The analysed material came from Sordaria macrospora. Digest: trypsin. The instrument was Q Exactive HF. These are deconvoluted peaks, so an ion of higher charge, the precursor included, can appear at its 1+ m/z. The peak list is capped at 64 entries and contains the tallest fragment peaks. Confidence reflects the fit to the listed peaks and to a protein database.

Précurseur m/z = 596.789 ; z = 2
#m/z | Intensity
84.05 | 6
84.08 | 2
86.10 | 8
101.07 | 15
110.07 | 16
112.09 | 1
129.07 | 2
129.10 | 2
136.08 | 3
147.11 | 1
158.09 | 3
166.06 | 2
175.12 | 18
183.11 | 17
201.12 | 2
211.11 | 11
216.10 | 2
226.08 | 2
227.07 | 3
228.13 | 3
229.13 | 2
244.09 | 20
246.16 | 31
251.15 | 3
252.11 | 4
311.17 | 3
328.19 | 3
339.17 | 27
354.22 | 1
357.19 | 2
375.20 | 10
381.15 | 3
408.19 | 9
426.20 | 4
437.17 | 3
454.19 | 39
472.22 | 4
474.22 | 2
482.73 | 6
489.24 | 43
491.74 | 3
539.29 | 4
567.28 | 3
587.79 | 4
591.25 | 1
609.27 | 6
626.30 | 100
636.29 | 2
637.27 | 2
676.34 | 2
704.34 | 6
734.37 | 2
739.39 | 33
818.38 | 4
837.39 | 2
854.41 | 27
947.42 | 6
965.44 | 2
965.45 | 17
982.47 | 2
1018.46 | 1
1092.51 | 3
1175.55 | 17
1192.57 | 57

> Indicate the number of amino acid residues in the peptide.
10 residues.

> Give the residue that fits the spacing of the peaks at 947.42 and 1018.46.
Observed difference: 71.04. Matching residue: alanine (A). Residue mass: 71.04.

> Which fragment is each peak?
{"a1": 84.05, "imm L/I": 86.10, "imm Q": 101.07, "imm H": 110.07, "imm R-NH3": 112.09, "y1-NH3": 158.09, "y1": 175.12, "a2": 183.11, "b2": 211.11, "int(QD-CO)": 216.10, "int(VQ)": 228.13, "y2-NH3": 229.13, "int(QD)": 244.09, "y2": 246.16, "int(IH)": 251.15, "int(HN)": 252.11, "a3": 311.17, "b3": 339.17, "y3-H2O": 357.19, "y3": 375.20, "int(HNE)": 381.15, "a4": 426.20, "b4-NH3": 437.17, "b4": 454.19, "y4-NH3": 472.22, "b8 2+": 474.22, "y8-H2O 2+": 482.73, "y4": 489.24, "y8 2+": 491.74, "a5": 539.29, "b5": 567.28, "precursor-H2O 2+": 587.79, "y5-NH3": 609.27, "y5": 626.30, "a6": 676.34, "b6": 704.34, "y6": 739.39, "b7": 818.38, "y7-NH3": 837.39, "y7": 854.41, "b8": 947.42, "y8-NH3": 965.44, "y8": 982.47, "b9": 1018.46, "precursor": 1192.57}

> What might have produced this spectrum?
(-17.03)-QVQDIHNEAR
Estimated confidence: secure

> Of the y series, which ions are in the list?
y1, y2, y3, y4, y5, y6, y7 and y8.

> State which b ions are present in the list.
b2, b3, b4, b5, b6, b7, b8 and b9.